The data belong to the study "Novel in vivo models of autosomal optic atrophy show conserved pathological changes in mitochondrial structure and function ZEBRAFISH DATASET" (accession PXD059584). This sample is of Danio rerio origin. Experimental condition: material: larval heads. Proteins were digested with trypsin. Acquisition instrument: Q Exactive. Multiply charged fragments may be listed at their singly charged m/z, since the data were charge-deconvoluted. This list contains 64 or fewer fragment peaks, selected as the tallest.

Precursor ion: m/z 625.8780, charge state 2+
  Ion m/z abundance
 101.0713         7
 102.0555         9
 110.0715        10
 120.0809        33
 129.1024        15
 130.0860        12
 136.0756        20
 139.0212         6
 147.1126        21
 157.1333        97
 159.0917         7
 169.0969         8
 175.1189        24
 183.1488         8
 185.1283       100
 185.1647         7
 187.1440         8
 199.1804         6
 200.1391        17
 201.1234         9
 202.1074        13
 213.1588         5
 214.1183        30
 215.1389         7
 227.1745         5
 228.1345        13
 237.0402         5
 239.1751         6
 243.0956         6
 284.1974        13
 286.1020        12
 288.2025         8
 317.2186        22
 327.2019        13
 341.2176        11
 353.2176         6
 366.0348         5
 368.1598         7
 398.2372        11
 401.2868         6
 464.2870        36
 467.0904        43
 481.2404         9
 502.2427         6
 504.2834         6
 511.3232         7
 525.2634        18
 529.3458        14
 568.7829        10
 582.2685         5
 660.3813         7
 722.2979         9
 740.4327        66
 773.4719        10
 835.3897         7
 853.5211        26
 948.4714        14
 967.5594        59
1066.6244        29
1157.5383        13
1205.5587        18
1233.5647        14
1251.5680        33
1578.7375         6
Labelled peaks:
120.08 Imm-F
129.10 y1-H2O
130.09 y1-NH3
136.08 Imm-Y
147.11 y1
157.13 a2
185.13 b2
185.16 int LV-CO
199.18 int II-CO
200.14 int NI-CO
213.16 int LV
214.12 int VN
227.17 int II
228.13 int NI
284.20 b3
317.22 y3
327.20 int LVN
341.22 int NII
368.16 int YFG
398.24 b4
464.29 y4
481.24 int IYFG
504.28 int NIIY
511.32 b5
740.43 y6
853.52 y7
967.56 y8
1066.62 y9
First choice: ALVNIIYFGLK
Reliability: 0.99
Modified residues: none
Error: -1.6 ppm
Backbone bonds with an ion: 7 of 10
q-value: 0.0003
Protein match: ATP synthase subunit gamma (atp5f1c, A0A8M1P526)
Position in protein: 228-238
Measured neutral mass: 1249.741 Da
Specificity: one end was not made by the enzyme
Order not shown by the fragments: A1-L2, I6-Y7, G9-L10